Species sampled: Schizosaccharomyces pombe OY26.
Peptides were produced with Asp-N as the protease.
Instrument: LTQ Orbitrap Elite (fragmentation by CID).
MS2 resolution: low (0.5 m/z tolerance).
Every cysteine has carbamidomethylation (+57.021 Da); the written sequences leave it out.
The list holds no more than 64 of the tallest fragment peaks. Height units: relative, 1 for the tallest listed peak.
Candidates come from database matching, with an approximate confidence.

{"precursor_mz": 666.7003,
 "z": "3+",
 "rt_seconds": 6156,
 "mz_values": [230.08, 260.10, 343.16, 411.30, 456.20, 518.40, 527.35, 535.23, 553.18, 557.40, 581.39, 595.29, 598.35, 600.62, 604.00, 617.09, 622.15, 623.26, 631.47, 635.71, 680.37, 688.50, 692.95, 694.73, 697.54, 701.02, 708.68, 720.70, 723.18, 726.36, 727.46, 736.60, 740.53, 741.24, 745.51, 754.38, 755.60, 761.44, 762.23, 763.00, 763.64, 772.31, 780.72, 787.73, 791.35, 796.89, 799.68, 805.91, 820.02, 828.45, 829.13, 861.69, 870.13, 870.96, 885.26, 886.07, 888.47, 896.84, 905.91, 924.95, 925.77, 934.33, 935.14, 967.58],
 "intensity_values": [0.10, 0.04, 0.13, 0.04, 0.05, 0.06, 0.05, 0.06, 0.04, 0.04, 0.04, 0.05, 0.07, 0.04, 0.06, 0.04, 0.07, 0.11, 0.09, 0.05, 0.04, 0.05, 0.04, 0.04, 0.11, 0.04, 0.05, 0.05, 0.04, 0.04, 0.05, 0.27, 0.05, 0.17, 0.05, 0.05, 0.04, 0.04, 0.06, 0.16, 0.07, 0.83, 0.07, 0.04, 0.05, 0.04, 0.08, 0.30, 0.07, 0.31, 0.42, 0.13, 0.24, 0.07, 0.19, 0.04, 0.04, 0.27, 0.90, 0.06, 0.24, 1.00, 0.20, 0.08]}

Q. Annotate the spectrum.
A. 934.33 b19^2; 905.91 b18^2; 772.31 y16^2; 828.45 y17^2; 805.91 b16^2; 736.60 y15^2; 870.13 b17^2; 885.26 y18^2; 741.24 b15^2; 763.00 y16-H2O^2; 343.16 b3; 697.54 b7; 623.26 b19^3; 230.08 b2; 631.47 y6; 967.58 b10; 598.35 b6; 518.40 y5; 527.35 b5; 456.20 b4; 688.50 y7; 680.37 b7-NH3; 260.10 y3; 701.02 y14^2

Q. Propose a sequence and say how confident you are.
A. DNLLAAVKAATNKGIEEAGI (near certain, 99%)

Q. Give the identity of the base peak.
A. The signal at m/z 934.33 corresponds to b19^2, namely the first 19 residues (DNLLAAVKAATNKGIEEAG), charge 2+.

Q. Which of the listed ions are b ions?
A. b2, b3, b4, b5, b6, b7, b10, b15, b16, b17, b18 and b19.

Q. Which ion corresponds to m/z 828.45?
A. The signal at m/z 828.45 is annotated y17^2: the last 17 residues (LAAVKAATNKGIEEAGI), charge 2+.

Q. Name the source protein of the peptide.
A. Methionine aminopeptidase 2 (fma2, O60085), residues 222 to 241.